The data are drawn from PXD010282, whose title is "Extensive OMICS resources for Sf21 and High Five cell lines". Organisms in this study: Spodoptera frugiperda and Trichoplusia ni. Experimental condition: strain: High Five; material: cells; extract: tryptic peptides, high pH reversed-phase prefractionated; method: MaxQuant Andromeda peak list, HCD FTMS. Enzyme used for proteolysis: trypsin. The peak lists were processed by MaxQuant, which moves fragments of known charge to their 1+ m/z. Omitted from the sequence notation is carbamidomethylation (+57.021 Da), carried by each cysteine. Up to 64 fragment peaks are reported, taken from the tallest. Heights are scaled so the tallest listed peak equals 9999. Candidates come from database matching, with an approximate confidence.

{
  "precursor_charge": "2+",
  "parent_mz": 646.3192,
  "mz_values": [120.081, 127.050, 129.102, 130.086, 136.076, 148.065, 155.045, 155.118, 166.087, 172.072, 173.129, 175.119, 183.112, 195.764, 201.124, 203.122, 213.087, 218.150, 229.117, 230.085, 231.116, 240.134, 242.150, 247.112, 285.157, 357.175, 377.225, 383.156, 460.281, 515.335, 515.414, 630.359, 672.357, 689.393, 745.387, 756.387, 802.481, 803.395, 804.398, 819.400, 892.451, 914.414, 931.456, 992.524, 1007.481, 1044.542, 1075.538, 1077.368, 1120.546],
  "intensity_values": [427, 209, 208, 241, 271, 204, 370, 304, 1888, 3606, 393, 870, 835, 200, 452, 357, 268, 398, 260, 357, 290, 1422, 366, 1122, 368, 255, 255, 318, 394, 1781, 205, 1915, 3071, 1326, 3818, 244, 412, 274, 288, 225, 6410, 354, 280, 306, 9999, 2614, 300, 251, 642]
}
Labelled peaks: 120.081 = immonium F, 155.045 = b2-NH3+, 172.072 = b2+, 175.119 = y1+, 201.124 = int(ID-CO), 229.117 = int(ID), 285.157 = b3+, 383.156 = b4-NH3+, 515.335 = y4+, 630.359 = y5+, 745.387 = y6+, 892.451 = y7+, 1007.481 = y8+
Proposed peptide: GNIDFDDLNLR (firm)
Modified residues: none
Chemical formula: C55H86N16O20
Share of listed intensity explained: 59%
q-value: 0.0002
Source protein: Retinol dehydrogenase 14-like (LOC113494533, A0A7E5VK97)
Neutral mass: 1290.624 Da